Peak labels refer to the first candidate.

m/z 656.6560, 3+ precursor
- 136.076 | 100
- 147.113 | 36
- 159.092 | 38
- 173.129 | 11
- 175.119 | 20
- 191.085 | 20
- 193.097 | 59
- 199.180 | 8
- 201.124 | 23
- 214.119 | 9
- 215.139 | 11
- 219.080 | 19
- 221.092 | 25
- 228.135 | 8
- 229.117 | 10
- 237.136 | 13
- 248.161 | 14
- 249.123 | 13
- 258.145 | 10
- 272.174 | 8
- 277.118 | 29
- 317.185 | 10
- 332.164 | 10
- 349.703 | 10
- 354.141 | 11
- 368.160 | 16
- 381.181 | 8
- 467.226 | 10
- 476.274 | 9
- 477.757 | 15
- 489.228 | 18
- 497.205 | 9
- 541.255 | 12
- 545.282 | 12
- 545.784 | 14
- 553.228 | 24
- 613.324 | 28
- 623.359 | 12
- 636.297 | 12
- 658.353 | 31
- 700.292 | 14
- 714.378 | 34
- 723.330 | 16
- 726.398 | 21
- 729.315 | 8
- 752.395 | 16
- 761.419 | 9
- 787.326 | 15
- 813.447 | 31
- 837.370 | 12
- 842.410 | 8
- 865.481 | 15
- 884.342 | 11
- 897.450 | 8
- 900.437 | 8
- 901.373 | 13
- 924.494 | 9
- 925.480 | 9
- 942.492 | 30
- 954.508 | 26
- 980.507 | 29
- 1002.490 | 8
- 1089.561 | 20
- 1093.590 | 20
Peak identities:
147.113  y1
277.118  y5 2+
317.185  y3-CH4SO
381.181  y3
477.757  b8 2+
489.228  y5-CH4SO
553.228  y5
636.297  y6-CH4SO
700.292  y6
723.330  y7-CH4SO
726.398  b6
787.326  y7
837.370  y8-CH4SO
884.342  y8-NH3
901.373  y8
954.508  b8
Candidate: KHEAFLLDLNSFGDSM[Oxidation]K (99%)
Molecular formula: C87H134N22O28S; Source protein: Spectrin alpha chain, erythrocytic 1 (SPTA1, P02549); Residues: 940-956; Measured neutral mass: 1966.946 Da; Order not fixed by the main ion series: K1-L6, L7-D8, G13-D14, S15-M16

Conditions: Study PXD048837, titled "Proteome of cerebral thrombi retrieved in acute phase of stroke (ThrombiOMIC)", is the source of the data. The material is from Homo sapiens. Sample details: material: cerebral thrombus; clinical group: acute ischemic stroke with large vessel occlusion; treatment: mechanical thrombectomy; extract: gel portion 130-40 kDa, in-gel tryptic digest. The proteins underwent trypsin digestion. Spectra were acquired by HCD fragmentation; the instrument was Q Exactive.